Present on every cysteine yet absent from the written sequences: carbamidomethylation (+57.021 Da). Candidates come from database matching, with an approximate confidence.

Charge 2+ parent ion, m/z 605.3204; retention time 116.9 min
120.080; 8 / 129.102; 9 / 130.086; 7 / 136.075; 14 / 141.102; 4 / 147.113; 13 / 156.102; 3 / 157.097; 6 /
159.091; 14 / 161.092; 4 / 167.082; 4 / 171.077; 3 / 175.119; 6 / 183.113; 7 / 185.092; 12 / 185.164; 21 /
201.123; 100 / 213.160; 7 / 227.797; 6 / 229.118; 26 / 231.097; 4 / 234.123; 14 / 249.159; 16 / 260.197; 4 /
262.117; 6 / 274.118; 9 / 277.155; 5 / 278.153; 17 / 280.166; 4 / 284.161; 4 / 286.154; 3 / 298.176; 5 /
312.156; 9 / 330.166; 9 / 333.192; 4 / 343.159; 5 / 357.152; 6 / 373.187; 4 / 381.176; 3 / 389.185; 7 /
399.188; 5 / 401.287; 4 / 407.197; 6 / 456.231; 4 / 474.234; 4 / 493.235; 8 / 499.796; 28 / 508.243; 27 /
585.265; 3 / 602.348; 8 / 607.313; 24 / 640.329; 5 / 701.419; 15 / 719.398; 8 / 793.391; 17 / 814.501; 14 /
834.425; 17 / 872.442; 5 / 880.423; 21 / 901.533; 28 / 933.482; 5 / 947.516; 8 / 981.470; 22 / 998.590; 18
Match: LYVSWVEWK (high, 90%)
Chemical formula: C61H84N12O14
Intensity explained: 12%
Bonds covered: 3 of 8
Source protein: Perilipin-2 (Plin2, P43883)
Position in protein: 279-287
Organism: Mus musculus
Measured neutral mass: 1208.626 Da
Residues whose order the peaks leave open: L1-Y2, V3-E7
Annotation:
ion	m/z
y1-H2O	129.102
y1-NH3	130.086
Y immonium	136.075
y1	147.113
W immonium	159.091
a2	249.159
b2	277.155
y2	333.192
y7	933.482
Another precursor seems to contribute: DLTSWVTEMK (2+, m/z 605.29): b2 229.118, y2 278.153, b3 330.166, y3 407.197, y4 508.243, y5 607.313, y6 793.391, y7 880.423, y8 981.470

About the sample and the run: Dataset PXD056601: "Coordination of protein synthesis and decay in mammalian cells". Sample origin: Mus musculus. Protease: trypsin. MS/MS on Orbitrap Exploris 480, fragmentation by HCD.